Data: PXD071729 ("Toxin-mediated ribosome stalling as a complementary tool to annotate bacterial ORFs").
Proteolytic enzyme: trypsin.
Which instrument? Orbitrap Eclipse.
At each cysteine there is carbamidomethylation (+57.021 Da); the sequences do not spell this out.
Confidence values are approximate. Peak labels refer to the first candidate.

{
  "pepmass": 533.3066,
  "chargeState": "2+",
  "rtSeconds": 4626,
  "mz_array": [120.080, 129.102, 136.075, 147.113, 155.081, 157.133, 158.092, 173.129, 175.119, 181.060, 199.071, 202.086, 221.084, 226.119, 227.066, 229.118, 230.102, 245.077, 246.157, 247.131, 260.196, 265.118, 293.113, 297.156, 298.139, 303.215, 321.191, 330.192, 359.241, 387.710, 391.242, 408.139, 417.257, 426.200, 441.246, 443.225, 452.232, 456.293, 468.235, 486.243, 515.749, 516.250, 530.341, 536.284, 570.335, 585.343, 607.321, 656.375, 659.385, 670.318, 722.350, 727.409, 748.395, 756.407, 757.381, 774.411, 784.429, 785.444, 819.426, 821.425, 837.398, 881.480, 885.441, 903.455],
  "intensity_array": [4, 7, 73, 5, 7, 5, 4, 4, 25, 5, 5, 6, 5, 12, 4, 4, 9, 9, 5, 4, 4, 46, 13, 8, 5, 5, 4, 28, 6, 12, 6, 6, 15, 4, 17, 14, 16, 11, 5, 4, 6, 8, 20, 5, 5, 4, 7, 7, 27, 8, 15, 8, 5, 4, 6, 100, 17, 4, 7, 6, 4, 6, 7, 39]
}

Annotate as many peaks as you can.
- y1, 175.119
- y2, 246.157
- y3, 359.241
- y4, 456.293
- y5, 585.343
- y6, 656.375
- y7, 727.409
- y8, 784.429
- y9, 881.480
- y9++, 441.246
- y1-NH3, 158.092
- b4-H2O, 321.191
- a2, 157.133

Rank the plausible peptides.
AIPGAAEPIAR
Reliability: 0.99
Further peaks fit a co-eluting peptide: YEDEINKR, 2+, precursor 533.76. Ions: b2 293.113, y2 303.215, b3 408.139, y3 417.257, y4 530.341, y5 659.385, y6 774.411, y7 903.455